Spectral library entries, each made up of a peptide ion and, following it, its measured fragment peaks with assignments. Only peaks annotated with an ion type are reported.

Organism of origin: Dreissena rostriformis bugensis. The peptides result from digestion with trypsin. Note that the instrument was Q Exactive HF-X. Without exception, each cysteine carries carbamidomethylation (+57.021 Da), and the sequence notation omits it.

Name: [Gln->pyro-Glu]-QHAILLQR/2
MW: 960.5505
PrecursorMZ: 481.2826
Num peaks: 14
110.072 35 imm. H
175.119 33 y1
221.104 60 a2
249.098 100 b2
286.151 11 y2-17
292.139 10 a3
303.178 9 y2
320.135 79 b3
405.224 26 a4
416.261 29 y3
433.220 20 b4
529.345 71 y4
642.429 47 y5
713.467 68 y6
Confidence: 0.99